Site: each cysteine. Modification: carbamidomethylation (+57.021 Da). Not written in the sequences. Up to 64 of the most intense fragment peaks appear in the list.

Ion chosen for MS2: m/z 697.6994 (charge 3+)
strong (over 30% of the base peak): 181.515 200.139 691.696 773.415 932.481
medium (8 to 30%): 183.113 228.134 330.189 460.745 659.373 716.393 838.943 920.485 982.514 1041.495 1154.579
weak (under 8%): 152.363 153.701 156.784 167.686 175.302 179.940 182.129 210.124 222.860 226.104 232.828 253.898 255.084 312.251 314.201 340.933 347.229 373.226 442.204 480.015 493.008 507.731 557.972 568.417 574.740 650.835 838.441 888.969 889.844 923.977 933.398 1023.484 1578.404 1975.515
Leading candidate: QVSTGSRPTGSLFGGPGGTSIK
ID confidence: 0.90
Elemental formula: C89H147N27O31
Error: +0.4 ppm
Bonds covered: 8 of 21
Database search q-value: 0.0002
From protein: Uncharacterized protein (CHLRE_10g432450v5, A0A2K3D9Y6)
Protein positions: 782-803
Taxon: Chlamydomonas reinhardtii
Measured neutral mass: 2090.076 Da
Residues the ladder does not order: Q1-V2, G5-L12, P16-T19, S20-K22
Peak identities:
* 347.229 = y3+
* 659.373 = y7+
* 330.189 = y7++
* 716.393 = y8+
* 773.415 = y9+
* 920.485 = y10+
* 460.745 = y10++
* 838.441 = y18++
* 888.969 = y19++
* 932.481 = y20++
* 228.134 = b2+
* 210.124 = b2-H2O+
* 1041.495 = b11-NH3+
* 1154.579 = b12-NH3+
* 650.835 = b13-H2O++
* 200.139 = a2+
* 691.696 = precursor-H2O+++

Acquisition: In terms of species, the sample is from Chlamydomonas reinhardtii. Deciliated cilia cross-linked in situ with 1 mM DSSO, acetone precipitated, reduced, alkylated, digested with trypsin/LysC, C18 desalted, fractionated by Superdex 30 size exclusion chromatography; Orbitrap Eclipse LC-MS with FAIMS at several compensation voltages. Conditions of this sample: strain: CC-4422 (dhc1b-3, mt+); genotype: dhc1b-3 temperature-sensitive dynein-2 heavy chain mutant; material: cilia; treatment: 34 °C for 10 hours, in situ DSSO cross-linking; medium: Tris-acetate-phosphate (TAP); extract: DSSO cross-linked peptides, size exclusion chromatography fraction; fraction: SEC C4. Peptides were produced with trypsin as the protease. The instrument used was Orbitrap Eclipse.